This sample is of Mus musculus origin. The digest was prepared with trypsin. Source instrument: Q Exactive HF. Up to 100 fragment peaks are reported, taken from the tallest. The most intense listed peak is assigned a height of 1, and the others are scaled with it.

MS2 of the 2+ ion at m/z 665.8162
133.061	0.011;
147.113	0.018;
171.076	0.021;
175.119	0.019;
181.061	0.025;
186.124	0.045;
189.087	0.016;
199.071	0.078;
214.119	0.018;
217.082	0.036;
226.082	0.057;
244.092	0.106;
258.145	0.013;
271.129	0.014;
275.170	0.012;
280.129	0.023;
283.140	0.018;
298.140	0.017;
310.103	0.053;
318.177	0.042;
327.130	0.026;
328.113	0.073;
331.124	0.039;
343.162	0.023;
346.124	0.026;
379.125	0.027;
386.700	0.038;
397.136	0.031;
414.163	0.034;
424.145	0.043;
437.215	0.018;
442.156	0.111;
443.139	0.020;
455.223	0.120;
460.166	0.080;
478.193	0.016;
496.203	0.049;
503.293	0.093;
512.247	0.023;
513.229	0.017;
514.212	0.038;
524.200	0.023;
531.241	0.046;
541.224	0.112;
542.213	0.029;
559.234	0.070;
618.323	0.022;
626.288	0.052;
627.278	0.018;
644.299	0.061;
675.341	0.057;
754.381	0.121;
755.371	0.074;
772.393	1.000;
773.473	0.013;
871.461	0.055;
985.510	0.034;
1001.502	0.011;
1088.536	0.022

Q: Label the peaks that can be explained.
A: 147.113 is y1 | 318.177 is y3 | 503.293 is y5 | 618.323 is y6 | 675.341 is y7 | 772.393 is y8 | 386.700 is y8++ | 871.461 is y9 | 985.510 is y10 | 217.082 is b2 | 346.124 is b3 | 460.166 is b4 | 559.234 is b5 | 754.381 is y8-H2O | 755.371 is y8-NH3 | 199.071 is b2-H2O | 328.113 is b3-H2O | 442.156 is b4-H2O | 443.139 is b4-NH3 | 541.224 is b5-H2O | 542.213 is b5-NH3 | 189.087 is a2 | 531.241 is a5 | 186.124 is int GK | 214.119 is int NV | 226.082 is int EN-H2O | 244.092 is int EN | 327.130 is int PGDG | 331.124 is int SEN | 343.162 is int ENV | 455.223 is int PGDGK | 512.247 is int PGDGKG

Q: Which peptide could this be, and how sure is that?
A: ESENVPGDGKGNK
P(correct): 99%

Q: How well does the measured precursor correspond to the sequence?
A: The calculated value is m/z 665.8153, and the resulting error is +1.3 ppm.

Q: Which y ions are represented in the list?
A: y1, y3, y5, y6, y7, y8, y9 and y10.

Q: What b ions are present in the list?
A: b2, b3, b4 and b5.